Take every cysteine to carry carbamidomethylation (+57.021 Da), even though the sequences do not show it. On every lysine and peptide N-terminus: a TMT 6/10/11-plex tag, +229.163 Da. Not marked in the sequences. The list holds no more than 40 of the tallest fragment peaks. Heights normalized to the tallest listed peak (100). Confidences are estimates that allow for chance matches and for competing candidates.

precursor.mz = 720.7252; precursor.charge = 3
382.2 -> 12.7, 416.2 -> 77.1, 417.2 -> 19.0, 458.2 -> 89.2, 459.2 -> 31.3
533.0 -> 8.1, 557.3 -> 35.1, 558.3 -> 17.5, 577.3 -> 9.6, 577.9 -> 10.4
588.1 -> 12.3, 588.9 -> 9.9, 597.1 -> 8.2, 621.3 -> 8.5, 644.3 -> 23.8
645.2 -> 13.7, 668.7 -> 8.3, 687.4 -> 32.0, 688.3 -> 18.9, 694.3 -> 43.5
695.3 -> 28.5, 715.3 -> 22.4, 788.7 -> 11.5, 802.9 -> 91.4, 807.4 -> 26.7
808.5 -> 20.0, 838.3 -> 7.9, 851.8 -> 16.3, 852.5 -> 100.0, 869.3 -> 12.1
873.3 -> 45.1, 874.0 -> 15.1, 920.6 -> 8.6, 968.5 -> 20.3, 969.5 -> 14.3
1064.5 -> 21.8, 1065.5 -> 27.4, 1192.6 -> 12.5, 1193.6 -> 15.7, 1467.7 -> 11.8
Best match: ADPMAPGVQGSLLHVPWR
Chance of being right: 99%
Molecular formula: C95[13C]4H155N26[15N]O25S
Mass error: +1.2 ppm
Bond coverage: 12 of 17
Species: Homo sapiens
Measured neutral mass: 2159.154 Da
Order not fixed by the main ion series: A1-D2, P3-M4, P6-G7, P16-R18
Explained peaks: b14++ = 802.9, y3 = 458.2, b2 = 416.2, y16++ = 873.3, y5 = 694.3, y4 = 557.3, a5 = 687.4, y3 iso1 = 459.2, y6 = 807.4, b4 = 644.3, b5 = 715.3, y9 = 1064.5, b8 = 968.5, b2 iso1 = 417.2, y4 iso1 = 558.3, b15++ = 851.8, b8 iso1 = 969.5, y10 = 1192.6, b7 = 869.3, b10++ = 577.3, y7 = 920.6, y10++ = 597.1, y9++ = 533.0

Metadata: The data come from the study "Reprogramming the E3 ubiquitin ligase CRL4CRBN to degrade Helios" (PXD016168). The sample material stems from Homo sapiens. Conditions of this sample: run type: fraction series; strain: Jurkat; material: cells; health: T-cell acute lymphoblastic leukemia cell line; time: 4 hours; tmt channels: vehicle (DMSO) x3, ALV1 1 µM, ALV2 1 µM; fraction: 6. Digestion of the proteins employed trypsin. MS instrument: Orbitrap Fusion Lumos | fragmentation: CID. Fragment masses are of low resolution, good to about 0.5 m/z.